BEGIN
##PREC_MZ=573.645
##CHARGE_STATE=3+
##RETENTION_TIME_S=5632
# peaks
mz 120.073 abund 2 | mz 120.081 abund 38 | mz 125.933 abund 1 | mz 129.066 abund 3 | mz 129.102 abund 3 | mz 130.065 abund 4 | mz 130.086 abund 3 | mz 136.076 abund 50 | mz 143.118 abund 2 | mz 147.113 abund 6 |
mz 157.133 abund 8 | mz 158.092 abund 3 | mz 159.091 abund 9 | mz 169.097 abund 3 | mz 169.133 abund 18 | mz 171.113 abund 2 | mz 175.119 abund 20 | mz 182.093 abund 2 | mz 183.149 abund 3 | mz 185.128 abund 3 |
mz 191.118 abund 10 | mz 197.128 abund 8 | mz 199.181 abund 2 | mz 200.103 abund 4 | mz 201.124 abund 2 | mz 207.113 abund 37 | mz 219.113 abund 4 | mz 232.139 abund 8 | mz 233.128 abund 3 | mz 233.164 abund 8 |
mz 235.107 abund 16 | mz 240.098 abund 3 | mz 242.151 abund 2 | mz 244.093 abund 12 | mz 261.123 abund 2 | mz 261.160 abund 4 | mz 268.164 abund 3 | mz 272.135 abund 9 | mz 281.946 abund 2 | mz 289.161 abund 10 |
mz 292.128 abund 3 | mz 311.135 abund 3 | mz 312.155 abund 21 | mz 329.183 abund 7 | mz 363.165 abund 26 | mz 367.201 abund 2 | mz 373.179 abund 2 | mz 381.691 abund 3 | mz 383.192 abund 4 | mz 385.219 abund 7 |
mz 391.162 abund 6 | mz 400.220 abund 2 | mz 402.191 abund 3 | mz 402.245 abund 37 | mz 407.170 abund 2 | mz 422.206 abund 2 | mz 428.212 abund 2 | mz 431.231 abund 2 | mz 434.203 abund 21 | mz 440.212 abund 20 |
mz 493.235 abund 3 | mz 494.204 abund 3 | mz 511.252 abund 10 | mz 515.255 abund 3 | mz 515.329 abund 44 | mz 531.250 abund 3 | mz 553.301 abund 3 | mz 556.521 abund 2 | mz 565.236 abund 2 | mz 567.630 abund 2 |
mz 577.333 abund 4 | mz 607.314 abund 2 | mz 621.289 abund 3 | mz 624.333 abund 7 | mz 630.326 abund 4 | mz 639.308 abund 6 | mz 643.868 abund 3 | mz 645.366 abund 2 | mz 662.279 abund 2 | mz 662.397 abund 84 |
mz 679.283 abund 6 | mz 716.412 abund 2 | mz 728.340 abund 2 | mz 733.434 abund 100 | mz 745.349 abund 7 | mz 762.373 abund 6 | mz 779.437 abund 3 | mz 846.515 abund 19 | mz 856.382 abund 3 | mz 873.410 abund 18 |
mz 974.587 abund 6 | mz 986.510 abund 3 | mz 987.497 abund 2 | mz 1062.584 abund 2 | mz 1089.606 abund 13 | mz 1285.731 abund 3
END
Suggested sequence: AYQAPVDQIAFILNR (near certain)
Modified residues: none | Calculated mass: 1717.9152 Da | Cleavages seen: 13 of 14 | Protein: 3-methylmercaptopropionyl-CoA dehydrogenase (Pden_0434, A1AZ54) | Organism: Paracoccus denitrificans | Neutral mass: 1717.913 Da | Order taken from the database: A1-Y2
Fragment ions: 120.081 Imm-F; 136.076 Imm-Y; 157.133 internal IA-CO; 158.092 y1-NH3; 169.097 internal AP; 169.133 internal PV-CO; 175.119 y1; 185.128 internal IA; 191.118 internal AF-CO; 197.128 internal PV; 200.103 internal QA; 207.113 a2; 219.113 internal AF; 233.164 internal FI-CO; 235.107 b2; 242.151 internal QI; 244.093 internal DQ; 261.160 internal FI; 268.164 internal APV; 272.135 y2-NH3; 289.161 y2; 292.128 internal YQ; 312.155 internal PVD; 363.165 b3; 383.192 internal APVD; 385.219 y3-NH3; 402.245 y3; 428.212 internal DQIA; 434.203 b4; 440.212 internal PVDQ; 515.329 y4; 531.250 b5; 553.301 internal PVDQI; 624.333 internal PVDQIA; 630.326 b6; 645.366 y5-NH3; 662.397 y5; 716.412 y6-NH3; 733.434 y6; 745.349 b7; 846.515 y7; 856.382 b8-NH3; 873.410 b8; 974.587 y8; 1089.606 y9; 1285.731 y11

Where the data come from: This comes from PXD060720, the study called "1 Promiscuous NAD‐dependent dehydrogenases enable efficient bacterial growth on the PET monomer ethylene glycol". The sample under study is from Paracoccus denitrificans SD1. Conditions of this sample: material: cells. Peptides were produced with trypsin as the protease. Acquisition details: instrument Orbitrap Exploris 480, fragmentation HCD.